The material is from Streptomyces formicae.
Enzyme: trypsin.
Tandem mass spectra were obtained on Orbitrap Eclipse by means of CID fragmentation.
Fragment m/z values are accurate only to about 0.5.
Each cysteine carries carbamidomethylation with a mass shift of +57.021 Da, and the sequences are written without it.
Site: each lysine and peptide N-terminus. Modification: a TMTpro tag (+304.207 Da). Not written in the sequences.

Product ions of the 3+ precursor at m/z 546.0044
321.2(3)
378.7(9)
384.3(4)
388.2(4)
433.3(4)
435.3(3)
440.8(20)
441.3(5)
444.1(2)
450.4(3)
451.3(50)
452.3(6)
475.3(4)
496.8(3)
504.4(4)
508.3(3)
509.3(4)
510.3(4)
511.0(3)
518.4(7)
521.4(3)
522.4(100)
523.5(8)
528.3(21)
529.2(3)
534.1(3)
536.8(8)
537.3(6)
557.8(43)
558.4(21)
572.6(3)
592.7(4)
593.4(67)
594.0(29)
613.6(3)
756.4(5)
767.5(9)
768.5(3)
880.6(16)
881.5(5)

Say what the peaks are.
451.3: y1 +K
593.4: y3 +AA
756.4: y4 +Y
378.7: y4(2+)
435.3: y5(2+) +I
767.5: b4
384.3: b4(2+)
880.6: b5 +I
440.8: b5(2+)
557.8: b7(2+) +YA
433.3: y1-H2O
537.3: b2-H2O
522.4: y2 or b6(2+)
452.3: y1 iso1
768.5: b4 iso1
881.5: b5 iso1

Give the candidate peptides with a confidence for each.
YSLVIYAAK, secure, 99%